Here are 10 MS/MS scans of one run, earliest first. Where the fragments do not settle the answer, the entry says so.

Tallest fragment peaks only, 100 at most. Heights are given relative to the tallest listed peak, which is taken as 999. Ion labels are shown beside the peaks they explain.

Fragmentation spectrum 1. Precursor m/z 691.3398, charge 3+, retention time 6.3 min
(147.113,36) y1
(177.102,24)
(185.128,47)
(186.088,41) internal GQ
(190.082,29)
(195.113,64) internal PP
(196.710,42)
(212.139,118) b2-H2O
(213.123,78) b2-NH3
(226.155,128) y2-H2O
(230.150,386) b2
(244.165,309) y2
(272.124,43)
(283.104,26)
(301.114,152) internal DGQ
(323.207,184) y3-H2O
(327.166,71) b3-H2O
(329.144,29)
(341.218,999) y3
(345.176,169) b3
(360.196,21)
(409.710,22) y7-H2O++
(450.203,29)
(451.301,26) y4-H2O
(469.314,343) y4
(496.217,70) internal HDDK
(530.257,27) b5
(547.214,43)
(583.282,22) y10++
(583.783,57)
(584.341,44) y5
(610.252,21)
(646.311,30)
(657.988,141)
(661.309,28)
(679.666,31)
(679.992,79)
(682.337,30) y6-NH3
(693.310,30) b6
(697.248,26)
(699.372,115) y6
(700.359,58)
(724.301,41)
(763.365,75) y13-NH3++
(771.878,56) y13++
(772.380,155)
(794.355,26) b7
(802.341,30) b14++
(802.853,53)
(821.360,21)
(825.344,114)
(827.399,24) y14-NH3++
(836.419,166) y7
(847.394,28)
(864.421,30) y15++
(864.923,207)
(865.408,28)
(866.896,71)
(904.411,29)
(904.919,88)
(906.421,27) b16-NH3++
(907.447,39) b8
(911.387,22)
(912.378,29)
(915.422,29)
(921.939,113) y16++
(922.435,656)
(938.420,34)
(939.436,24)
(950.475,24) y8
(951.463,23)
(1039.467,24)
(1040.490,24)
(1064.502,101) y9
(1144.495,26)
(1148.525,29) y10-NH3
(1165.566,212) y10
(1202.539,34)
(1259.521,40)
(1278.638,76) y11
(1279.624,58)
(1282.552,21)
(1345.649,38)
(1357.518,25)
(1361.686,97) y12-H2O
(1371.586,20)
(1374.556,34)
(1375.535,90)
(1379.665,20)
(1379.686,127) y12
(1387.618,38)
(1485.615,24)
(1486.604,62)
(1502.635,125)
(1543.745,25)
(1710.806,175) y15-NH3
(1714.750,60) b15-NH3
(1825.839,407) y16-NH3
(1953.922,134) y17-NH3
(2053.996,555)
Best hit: TKDGQYTLTNNHDDKPPK, almost certain
Modifications: none

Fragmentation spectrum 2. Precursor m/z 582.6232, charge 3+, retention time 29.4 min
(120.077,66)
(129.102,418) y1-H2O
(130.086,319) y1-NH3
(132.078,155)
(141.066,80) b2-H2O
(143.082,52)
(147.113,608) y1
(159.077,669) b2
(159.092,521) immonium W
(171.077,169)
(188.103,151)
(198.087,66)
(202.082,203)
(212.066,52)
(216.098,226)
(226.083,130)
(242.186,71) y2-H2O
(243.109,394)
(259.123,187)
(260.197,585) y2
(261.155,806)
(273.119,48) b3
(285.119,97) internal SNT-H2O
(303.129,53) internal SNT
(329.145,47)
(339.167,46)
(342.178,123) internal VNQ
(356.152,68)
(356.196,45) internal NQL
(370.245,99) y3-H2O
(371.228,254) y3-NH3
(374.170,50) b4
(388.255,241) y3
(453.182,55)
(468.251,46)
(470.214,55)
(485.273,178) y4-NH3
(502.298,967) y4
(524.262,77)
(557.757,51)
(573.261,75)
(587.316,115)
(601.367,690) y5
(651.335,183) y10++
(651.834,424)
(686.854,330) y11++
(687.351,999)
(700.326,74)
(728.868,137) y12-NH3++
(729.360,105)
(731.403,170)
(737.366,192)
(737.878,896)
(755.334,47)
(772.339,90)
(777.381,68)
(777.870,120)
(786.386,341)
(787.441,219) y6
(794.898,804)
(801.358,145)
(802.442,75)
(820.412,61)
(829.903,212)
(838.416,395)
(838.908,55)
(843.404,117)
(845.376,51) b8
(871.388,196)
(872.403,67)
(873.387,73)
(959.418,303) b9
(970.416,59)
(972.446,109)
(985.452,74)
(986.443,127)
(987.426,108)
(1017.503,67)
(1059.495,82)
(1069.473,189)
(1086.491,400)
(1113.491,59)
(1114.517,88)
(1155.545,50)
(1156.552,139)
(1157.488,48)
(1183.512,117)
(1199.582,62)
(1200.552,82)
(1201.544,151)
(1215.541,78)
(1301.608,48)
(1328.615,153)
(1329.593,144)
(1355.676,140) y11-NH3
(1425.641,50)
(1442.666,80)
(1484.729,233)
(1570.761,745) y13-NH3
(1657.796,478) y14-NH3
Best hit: ASNTAERDNWVNQLK, almost certain
Modifications: none

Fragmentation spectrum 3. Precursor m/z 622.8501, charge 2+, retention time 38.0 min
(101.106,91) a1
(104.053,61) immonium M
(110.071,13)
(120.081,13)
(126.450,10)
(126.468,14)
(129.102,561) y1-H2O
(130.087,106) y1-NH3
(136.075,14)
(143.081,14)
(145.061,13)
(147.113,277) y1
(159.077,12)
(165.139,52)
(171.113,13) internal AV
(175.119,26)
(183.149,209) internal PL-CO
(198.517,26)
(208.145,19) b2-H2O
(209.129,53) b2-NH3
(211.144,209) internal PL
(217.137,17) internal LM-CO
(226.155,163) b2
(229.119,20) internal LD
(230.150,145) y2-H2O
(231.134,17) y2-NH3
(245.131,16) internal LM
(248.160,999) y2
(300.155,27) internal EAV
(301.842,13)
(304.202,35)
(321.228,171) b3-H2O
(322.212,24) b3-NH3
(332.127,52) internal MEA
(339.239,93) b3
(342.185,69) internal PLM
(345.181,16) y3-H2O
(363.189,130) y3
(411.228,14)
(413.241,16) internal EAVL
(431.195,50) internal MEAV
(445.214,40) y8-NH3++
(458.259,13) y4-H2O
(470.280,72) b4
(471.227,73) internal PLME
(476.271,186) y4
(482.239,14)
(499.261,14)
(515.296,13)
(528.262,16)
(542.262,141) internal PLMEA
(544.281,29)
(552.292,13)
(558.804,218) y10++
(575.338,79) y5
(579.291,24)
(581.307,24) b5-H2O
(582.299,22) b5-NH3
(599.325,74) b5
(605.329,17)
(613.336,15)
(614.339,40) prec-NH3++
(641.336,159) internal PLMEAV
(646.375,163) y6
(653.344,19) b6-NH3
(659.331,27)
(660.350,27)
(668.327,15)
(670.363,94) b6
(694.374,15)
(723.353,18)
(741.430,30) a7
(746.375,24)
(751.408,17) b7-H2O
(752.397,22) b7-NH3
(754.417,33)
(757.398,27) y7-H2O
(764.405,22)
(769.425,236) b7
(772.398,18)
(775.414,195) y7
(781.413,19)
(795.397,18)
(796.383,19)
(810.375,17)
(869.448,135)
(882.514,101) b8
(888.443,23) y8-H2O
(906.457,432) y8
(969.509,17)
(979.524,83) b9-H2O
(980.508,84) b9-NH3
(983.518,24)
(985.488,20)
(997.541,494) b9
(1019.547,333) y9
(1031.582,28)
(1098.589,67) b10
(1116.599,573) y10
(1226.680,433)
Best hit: KPLMEAVLDTK, almost certain
Modifications: none

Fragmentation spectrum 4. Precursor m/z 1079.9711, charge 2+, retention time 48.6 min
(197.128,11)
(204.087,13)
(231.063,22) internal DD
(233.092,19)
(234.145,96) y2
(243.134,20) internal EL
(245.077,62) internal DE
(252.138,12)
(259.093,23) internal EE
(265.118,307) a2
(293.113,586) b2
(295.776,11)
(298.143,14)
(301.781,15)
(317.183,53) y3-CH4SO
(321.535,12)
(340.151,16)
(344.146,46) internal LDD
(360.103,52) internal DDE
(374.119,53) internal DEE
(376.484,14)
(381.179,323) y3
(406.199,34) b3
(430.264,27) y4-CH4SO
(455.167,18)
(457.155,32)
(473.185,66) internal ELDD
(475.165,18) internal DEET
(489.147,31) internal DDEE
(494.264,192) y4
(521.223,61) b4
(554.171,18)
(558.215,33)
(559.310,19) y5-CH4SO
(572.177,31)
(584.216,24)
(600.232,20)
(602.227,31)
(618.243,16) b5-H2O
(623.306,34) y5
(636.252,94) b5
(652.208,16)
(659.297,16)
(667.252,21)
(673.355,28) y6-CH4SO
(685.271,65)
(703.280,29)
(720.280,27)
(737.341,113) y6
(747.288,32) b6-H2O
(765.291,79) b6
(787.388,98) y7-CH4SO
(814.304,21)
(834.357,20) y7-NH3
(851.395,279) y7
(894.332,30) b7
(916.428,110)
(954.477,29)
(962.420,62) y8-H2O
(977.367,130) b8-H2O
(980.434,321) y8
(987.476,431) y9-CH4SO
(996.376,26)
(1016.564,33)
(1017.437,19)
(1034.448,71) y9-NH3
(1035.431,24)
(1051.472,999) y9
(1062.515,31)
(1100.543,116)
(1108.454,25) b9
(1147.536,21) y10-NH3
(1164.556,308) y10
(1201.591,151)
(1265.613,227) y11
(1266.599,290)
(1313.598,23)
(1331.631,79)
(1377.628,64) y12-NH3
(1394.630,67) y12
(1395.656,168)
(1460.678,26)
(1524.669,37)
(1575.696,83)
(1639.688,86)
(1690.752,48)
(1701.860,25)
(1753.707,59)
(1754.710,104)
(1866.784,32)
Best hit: YELDDEETIAENNEIM(ox)SK, almost certain
Modifications: oxidation on M16

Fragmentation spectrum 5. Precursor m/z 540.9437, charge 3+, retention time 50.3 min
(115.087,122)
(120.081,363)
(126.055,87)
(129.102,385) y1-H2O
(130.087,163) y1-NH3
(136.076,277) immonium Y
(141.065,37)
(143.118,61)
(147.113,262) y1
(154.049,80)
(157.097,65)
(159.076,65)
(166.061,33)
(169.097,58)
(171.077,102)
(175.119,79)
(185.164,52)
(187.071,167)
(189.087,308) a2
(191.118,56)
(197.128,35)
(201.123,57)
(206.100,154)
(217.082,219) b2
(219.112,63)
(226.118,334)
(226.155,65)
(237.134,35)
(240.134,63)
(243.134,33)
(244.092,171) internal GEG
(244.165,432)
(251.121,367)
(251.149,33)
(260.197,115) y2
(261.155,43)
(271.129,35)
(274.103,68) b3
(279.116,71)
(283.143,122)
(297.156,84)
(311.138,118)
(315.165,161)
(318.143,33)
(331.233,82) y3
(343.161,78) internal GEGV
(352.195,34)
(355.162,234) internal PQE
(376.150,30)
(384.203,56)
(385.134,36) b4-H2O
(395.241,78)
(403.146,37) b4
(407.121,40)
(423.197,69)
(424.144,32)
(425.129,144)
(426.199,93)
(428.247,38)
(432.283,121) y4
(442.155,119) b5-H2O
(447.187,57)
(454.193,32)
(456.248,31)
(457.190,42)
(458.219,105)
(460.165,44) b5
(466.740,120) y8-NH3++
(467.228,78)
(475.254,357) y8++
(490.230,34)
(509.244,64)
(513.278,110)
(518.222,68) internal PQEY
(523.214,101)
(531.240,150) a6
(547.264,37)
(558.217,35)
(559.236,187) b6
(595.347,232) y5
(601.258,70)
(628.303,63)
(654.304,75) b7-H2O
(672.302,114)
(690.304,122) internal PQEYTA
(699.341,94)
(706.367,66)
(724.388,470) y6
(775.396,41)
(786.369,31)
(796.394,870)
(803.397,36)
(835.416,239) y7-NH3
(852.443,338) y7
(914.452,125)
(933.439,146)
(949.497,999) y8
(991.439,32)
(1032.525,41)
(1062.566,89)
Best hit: SEGEGVLPQEYTALK, almost certain
Modifications: none

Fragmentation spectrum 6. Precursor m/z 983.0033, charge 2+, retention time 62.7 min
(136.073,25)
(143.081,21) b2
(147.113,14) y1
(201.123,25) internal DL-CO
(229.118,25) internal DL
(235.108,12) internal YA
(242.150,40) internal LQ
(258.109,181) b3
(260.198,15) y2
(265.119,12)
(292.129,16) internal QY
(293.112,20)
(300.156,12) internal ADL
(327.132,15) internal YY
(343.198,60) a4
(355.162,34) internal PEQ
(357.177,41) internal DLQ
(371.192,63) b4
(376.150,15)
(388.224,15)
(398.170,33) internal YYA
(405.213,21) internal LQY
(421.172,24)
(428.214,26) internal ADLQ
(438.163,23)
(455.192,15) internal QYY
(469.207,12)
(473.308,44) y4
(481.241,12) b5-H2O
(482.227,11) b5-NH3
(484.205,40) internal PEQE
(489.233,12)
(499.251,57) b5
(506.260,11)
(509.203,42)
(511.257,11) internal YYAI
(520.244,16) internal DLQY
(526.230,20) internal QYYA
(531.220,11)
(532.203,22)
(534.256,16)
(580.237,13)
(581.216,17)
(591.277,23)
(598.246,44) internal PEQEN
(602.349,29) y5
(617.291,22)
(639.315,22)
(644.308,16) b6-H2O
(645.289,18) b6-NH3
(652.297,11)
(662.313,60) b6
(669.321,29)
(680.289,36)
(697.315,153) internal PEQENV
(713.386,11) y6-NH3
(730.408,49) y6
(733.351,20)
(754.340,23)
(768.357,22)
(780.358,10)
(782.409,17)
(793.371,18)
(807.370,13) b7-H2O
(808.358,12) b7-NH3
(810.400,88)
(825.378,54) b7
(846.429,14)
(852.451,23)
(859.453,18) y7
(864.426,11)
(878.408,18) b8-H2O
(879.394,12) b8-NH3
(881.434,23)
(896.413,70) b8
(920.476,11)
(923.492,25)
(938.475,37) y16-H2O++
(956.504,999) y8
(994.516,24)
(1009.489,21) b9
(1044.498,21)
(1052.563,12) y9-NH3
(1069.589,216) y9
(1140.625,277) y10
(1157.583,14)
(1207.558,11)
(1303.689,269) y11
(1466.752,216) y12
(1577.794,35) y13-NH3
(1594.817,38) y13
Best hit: AADLQYYAIPEQENVIK, almost certain
Modifications: none

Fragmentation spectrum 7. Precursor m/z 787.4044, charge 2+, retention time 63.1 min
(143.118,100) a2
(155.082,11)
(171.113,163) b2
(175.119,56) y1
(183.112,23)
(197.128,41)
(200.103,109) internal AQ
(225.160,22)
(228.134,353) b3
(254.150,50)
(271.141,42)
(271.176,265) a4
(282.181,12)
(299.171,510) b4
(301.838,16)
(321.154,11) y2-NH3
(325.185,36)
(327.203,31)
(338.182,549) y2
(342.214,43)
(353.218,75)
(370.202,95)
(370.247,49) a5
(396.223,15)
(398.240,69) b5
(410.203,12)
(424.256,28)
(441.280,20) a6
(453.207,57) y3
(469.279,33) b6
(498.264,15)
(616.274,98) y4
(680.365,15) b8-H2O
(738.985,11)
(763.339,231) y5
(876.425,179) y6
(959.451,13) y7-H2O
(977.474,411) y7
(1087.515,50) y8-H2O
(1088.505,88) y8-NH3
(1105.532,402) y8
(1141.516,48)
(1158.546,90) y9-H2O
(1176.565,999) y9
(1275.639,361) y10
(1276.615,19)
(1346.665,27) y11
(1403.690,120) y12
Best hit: VAGAVAQTLFYDYR, almost certain
Modifications: none

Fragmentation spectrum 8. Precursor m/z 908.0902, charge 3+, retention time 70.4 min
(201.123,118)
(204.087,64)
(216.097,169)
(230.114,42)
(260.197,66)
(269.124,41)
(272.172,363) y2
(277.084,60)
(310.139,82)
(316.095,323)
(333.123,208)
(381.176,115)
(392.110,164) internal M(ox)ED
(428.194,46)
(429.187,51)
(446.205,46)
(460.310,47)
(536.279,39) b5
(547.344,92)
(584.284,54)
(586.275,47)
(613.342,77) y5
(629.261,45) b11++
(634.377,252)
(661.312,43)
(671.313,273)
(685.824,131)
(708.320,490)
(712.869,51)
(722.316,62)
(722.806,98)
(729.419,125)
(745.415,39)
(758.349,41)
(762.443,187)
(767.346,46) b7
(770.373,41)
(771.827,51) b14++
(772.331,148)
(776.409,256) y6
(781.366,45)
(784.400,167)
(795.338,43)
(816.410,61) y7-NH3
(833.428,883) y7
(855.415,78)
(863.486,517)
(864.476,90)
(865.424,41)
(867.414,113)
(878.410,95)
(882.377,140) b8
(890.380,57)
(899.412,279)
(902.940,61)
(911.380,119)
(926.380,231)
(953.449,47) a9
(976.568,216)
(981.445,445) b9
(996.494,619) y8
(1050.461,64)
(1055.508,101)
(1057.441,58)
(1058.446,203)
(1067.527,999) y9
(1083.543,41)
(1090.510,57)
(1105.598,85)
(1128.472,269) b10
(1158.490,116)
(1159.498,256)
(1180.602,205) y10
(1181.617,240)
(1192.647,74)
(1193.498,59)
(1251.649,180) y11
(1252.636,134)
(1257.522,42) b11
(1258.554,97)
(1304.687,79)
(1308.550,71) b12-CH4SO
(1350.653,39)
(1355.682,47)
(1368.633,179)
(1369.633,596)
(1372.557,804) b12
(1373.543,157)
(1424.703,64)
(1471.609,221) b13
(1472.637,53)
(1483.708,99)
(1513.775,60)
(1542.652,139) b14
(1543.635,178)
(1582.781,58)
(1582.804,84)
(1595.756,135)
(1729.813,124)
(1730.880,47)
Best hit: ADVLHAC(cam)DVM(ox)EDVAIAYGYNNLPR, almost certain
Modifications: carbamidomethylation on C7 and oxidation on M10
Apparently also in the isolation window: QGM(ox)LPLTFSDPADYDK, 2+, precursor 907.42. Ions: b3 333.123, b4 446.205, y6 708.320, y9 1057.441, y10 1158.490, y12 1368.633

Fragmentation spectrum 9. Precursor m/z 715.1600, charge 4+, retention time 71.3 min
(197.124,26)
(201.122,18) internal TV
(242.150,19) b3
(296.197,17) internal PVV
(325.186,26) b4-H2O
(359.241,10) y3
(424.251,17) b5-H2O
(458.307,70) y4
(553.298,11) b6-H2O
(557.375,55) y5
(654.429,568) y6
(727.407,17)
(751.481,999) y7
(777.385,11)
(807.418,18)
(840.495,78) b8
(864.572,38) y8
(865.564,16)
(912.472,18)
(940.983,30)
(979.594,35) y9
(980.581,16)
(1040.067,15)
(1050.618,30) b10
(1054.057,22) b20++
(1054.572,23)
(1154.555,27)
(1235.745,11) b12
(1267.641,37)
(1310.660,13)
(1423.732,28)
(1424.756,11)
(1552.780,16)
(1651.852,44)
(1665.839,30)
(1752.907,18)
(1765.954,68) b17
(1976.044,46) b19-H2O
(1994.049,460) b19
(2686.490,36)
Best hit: LGATVELRPLGKQEGTDLDLPPVVLAR, highly likely
Modifications: none

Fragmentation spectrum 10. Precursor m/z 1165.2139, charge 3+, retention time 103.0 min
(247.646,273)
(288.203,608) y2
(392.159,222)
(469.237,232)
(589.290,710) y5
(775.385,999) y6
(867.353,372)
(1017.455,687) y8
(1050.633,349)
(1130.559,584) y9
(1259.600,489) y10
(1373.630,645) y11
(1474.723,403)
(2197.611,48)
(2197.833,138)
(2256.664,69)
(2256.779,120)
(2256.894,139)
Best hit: VAGAALDVFPNEPAANGDYFTNELNQWGEDLR, about even

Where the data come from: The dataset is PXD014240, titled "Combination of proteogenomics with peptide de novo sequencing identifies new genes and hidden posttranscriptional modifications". Derived from Sordaria macrospora. Conditions of this sample: strain: R19027 (wild type); genotype: wild type; genome: PRJNA391581; material: mycelium; time: 7 days; medium: BMM liquid medium; method: trypsin digestion, pH 8. Cleaved with trypsin.